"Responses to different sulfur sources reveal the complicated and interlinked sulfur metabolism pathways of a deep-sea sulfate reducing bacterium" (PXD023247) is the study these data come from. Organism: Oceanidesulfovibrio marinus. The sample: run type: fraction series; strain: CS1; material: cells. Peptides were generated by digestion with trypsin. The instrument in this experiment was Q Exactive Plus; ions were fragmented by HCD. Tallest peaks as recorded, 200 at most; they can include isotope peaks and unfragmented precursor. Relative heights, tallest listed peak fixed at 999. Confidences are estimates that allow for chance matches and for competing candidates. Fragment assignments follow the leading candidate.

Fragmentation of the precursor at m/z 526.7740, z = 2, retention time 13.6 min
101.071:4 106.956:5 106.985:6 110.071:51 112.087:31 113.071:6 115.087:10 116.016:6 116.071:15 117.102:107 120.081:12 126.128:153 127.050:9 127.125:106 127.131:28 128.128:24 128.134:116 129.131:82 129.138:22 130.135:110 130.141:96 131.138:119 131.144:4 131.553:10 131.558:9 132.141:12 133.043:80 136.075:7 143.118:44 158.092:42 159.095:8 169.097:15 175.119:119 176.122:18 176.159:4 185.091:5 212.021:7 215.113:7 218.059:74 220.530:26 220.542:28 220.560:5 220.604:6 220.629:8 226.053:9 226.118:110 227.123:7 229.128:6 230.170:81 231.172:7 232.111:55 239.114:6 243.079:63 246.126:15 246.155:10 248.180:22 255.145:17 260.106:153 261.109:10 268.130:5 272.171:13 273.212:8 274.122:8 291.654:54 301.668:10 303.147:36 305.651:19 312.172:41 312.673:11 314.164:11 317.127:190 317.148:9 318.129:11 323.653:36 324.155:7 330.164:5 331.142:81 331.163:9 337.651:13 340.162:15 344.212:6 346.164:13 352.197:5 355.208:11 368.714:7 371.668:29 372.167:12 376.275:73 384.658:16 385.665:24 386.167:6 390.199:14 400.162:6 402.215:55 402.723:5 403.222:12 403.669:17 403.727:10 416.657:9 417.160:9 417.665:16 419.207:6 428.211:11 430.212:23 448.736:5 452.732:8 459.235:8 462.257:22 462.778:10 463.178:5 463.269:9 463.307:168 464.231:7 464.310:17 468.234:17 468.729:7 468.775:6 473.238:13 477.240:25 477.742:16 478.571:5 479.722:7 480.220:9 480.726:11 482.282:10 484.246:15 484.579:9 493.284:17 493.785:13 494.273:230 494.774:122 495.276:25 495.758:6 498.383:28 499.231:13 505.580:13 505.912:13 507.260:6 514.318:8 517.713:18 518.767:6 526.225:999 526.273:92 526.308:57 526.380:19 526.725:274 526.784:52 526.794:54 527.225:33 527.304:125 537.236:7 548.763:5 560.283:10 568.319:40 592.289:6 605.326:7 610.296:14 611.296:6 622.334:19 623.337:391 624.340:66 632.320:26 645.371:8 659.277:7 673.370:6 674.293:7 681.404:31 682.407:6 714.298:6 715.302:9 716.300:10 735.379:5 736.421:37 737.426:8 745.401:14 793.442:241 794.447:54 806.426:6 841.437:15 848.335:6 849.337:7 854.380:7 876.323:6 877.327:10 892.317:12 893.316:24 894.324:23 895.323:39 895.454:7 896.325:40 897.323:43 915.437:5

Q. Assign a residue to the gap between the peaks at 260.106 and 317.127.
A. Spacing 57.021 -> glycine (G), residue mass 57.021.

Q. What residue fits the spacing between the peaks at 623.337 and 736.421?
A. The gap comes to 113.084. The residue that fits is leucine or isoleucine (L/I), residue mass 113.084.

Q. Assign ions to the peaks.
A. y1 = 376.275, y2 = 463.307, y3 = 623.337, y4 = 736.421, y4 2+ = 368.714, y5 = 793.442, y6 2+ = 477.240, b2 = 260.106, b3 = 317.127, b4 = 430.212, y3-H2O = 605.326, y6-H2O 2+ = 468.234, y6-NH3 2+ = 468.729, a2 = 232.111, a4 = 402.215, int. C[+57.0215]GI = 331.142, C(cam) immonium = 133.043, tag ion = 230.170, reporter = 126.128, reporter = 127.125, reporter = 127.131, reporter = 128.128, reporter = 128.134, reporter = 129.131, reporter = 129.138, reporter = 130.135, reporter = 130.141, reporter = 131.138, reporter = 131.144, tag ion 13C = 231.172, b2 13C = 261.109, b3 13C = 318.129, a4 13C = 403.222, y2 13C = 464.310, y6 2+ 13C = 477.742, y3 13C = 624.340, y4 13C = 737.426, y5 13C = 794.447

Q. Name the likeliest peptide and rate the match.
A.
* VC[+57.0215]GIC[+57.0215]SK[+229.1629], 99%

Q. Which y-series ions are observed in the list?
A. y1, y2, y3, y4, y5 and y6.

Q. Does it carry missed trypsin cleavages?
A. No missed cleavages.